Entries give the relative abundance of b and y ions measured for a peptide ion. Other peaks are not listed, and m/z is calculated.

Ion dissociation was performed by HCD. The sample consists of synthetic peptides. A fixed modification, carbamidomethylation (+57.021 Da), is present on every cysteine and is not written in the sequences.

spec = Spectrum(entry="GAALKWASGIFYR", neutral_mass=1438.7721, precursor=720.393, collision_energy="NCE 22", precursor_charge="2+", productMz=np.array([999.505, 313.187, 813.425, 742.388, 655.356, 200.103, 564.303, 627.361, 656.364, 698.398, 1127.600, 441.282, 620.846, 485.251, 175.119, 955.536, 314.184, 1102.604, 1265.668, 338.182, 598.335, 842.452, 1240.684]), height=np.array([100.0, 50.0, 48.0, 35.0, 33.0, 29.0, 28.0, 27.0, 23.0, 22.0, 22.0, 17.0, 17.0, 9.0, 8.0, 8.0, 5.0, 4.0, 4.0, 3.0, 3.0, 2.0, 2.0]), ion=["y8", "b4", "y7", "y6", "y5", "b3", "y9++", "b6", "y11++", "b7", "y9", "b5", "y10++", "y3", "y1", "b10", "b6++", "b11", "b12", "y2", "y4", "b9", "y10"])

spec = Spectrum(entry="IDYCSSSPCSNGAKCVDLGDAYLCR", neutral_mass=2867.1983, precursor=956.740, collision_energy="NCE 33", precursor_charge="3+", productMz=np.array([1028.456, 682.334, 967.467, 1082.494, 854.383, 1341.593, 229.118, 175.119, 1469.688, 1181.562, 797.361, 448.234, 392.182, 1071.972, 611.297, 1159.004, 335.150, 1115.488, 1239.019, 735.347, 1597.746, 899.914]), height=np.array([100.0, 87.3, 87.3, 70.4, 60.5, 54.9, 50.7, 29.6, 29.6, 26.8, 22.5, 19.7, 18.3, 18.3, 16.9, 15.5, 14.1, 14.1, 14.1, 12.7, 12.7, 9.9]), ion=["y18++", "y5", "y8", "y9", "y7", "y11", "b2", "y1", "y12", "y10", "y6", "y3", "b3", "y19++", "y4", "y21++", "y2", "y20++", "y22++", "y12++", "y14", "y16++"])

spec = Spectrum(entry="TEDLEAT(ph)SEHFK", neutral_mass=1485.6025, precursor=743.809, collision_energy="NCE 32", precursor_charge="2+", productMz=np.array([346.124, 231.098, 147.113, 431.240, 647.315, 899.366, 294.181, 560.283, 459.209, 1028.408, 1141.493, 1256.520, 628.763]), height=np.array([100.0, 43.0, 27.0, 22.0, 20.0, 15.0, 12.0, 12.0, 10.0, 10.0, 8.0, 7.0, 6.0]), ion=["b3", "b2", "y1", "y3", "y5", "y7", "y2", "y4", "b4", "y8", "y9", "y10", "y10++"])

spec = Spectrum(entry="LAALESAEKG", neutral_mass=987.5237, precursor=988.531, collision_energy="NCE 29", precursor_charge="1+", productMz=np.array([491.246, 256.166, 785.404, 620.289, 656.361, 404.214, 498.292, 585.324, 185.128, 369.250, 733.373, 804.410, 913.499, 204.134, 333.177, 875.447]), height=np.array([100.0, 70.0, 46.0, 43.0, 43.0, 32.0, 31.0, 29.0, 28.0, 28.0, 27.0, 27.0, 24.0, 23.0, 14.0, 7.0]), ion=["y5", "b3", "b8", "y6", "b7", "y4", "b5", "b6", "b2", "b4", "y7", "y8", "b9", "y2", "y3", "y9"])

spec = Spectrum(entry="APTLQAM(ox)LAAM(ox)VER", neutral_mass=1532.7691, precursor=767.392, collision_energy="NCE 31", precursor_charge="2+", productMz=np.array([692.340, 270.145, 1023.496, 511.287, 169.097, 383.229, 621.302, 1151.555, 731.873, 805.424, 952.459, 175.119, 582.325, 403.230, 550.265, 1264.639, 1365.687, 632.823, 729.360, 842.444, 913.481]), height=np.array([100.0, 85.7, 62.8, 51.4, 37.1, 37.1, 37.1, 34.3, 31.4, 31.4, 28.6, 22.9, 20.0, 14.3, 11.4, 11.4, 11.4, 8.6, 8.6, 8.6, 5.7]), ion=["y6", "b3", "y9", "b5", "b2", "b4", "y5", "y10", "y13++", "y7", "y8", "y1", "b6", "y3", "y4", "y11", "y12", "y11++", "b7", "b8", "b9"])

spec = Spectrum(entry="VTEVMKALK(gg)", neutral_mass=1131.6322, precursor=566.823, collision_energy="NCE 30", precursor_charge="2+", productMz=np.array([932.523, 704.412, 803.481, 201.123, 261.156, 1033.571, 330.166, 573.372, 374.240, 429.234, 445.277, 517.289, 872.491, 759.407, 560.275, 466.765, 402.244]), height=np.array([100.0, 93.0, 83.0, 72.0, 67.0, 37.0, 36.0, 32.0, 24.0, 23.0, 22.0, 21.0, 16.0, 15.0, 6.0, 4.0, 3.0]), ion=["y7", "y5", "y6", "b2", "y1", "y8", "b3", "y4", "y2", "b4", "y3", "y8++", "b8", "b7", "b5", "y7++", "y6++"])

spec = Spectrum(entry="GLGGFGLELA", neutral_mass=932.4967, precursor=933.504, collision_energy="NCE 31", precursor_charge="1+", productMz=np.array([432.224, 731.372, 489.246, 171.113, 844.456, 602.330, 285.156, 203.139, 228.134, 332.182, 649.356, 763.398]), height=np.array([100.0, 95.8, 87.5, 75.0, 41.7, 39.6, 37.5, 33.3, 14.6, 10.4, 10.4, 8.3]), ion=["b5", "b8", "b6", "b2", "b9", "b7", "b4", "y2", "b3", "y3", "y6", "y8"])

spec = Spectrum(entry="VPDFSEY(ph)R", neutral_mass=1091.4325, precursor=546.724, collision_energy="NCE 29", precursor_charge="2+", productMz=np.array([497.189, 896.319, 781.292, 634.223, 993.371, 546.256, 418.149, 197.128, 312.155, 175.119]), height=np.array([100.0, 25.0, 17.0, 14.0, 13.0, 12.0, 5.0, 4.0, 3.0, 1.0]), ion=["y7++", "y6", "y5", "y4", "y7", "b5", "y2", "b2", "b3", "y1"])

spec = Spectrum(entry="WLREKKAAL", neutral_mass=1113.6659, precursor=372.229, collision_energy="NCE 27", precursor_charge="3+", productMz=np.array([464.801, 132.102, 408.259, 492.293, 203.139, 456.774, 402.271, 421.256, 713.409, 585.314]), height=np.array([100.0, 21.0, 20.0, 18.0, 6.0, 6.0, 4.0, 3.0, 2.0, 1.0]), ion=["y8++", "y1", "y7++", "b8++", "y2", "b7++", "y4", "b6++", "b5", "b4"])